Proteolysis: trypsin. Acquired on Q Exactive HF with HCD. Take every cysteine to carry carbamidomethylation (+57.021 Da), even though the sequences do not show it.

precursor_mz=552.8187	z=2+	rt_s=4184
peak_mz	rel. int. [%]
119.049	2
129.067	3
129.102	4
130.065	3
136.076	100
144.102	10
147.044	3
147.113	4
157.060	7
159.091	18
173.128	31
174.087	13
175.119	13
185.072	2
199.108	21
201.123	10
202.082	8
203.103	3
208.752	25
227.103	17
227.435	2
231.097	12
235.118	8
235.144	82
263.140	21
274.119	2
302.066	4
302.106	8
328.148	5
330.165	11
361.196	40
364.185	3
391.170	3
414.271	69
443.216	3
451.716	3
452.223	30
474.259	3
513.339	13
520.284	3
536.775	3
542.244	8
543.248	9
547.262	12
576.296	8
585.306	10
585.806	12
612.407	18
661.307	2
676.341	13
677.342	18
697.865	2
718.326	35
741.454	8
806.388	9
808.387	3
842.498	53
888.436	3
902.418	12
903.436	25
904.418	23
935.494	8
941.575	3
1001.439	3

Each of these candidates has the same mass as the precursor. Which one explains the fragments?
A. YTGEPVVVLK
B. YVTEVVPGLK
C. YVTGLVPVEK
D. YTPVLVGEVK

B

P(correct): 0.99
Fragment annotation: 129.102 -> y1-H2O, 136.076 -> Y immonium, 147.113 -> y1, 173.128 -> int. VT-CO, 201.123 -> int. VT, 203.103 -> int. TE-CO, 231.097 -> int. TE, 235.144 -> a2, 263.140 -> b2, 330.165 -> int. VTE, 364.185 -> b3, 414.271 -> y4, 513.339 -> y5, 612.407 -> y6, 741.454 -> y7, 842.498 -> y8, 941.575 -> y9